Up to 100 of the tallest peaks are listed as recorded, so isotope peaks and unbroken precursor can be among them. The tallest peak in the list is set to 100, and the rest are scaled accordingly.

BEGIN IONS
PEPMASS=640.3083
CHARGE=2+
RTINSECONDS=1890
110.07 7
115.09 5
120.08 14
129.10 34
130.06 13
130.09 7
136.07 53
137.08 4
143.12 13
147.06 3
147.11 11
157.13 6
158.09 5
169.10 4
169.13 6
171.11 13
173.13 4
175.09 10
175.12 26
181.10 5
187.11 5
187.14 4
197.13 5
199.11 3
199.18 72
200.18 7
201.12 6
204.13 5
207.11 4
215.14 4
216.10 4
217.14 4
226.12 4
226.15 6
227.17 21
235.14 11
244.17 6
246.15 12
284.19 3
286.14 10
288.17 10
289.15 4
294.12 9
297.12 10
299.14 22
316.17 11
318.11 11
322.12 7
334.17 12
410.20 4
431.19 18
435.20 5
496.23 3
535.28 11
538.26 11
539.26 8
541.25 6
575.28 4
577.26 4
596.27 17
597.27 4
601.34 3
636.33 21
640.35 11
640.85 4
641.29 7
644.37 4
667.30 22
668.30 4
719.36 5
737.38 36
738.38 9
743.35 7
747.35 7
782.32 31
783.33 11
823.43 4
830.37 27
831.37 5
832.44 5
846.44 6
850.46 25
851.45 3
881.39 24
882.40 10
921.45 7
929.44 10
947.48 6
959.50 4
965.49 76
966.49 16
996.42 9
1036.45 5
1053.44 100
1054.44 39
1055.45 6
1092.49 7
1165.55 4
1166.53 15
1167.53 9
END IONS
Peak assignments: 175.12 is y1 +R; 246.15 is y2 +A; 538.26 is y4 +YE; 667.30 is y5 +E; 782.32 is y6 +D; 881.39 is y7 +V; 996.42 is y8 +D; 1053.44 is y9 +G; 1166.53 is y10 +L; 227.17 is b2 +LL; 284.19 is b3 +G; 158.09 is y1-NH3; 199.18 is a2; 286.14 is int LGD; 136.07 is imm. Y; 137.08 is imm. Y 13C; 200.18 is a2 13C; 539.26 is y4 13C; 668.30 is y5 13C; 783.33 is y6 13C; 882.40 is y7 13C; 1054.44 is y9 13C; 1055.45 is y9 13C2; 1167.53 is y10 13C
Putative peptide: LLGDVDEYEAR
Estimated confidence: 99%
Error: -5.6 ppm
Bond coverage: 9 of 10
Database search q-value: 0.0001
Measured neutral mass: 1278.602 Da
Residues whose order the peaks leave open: Y8-E9

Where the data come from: Peptides were generated by digestion with trypsin. The instrument in this experiment was Orbitrap Exploris 480; ions were fragmented by HCD.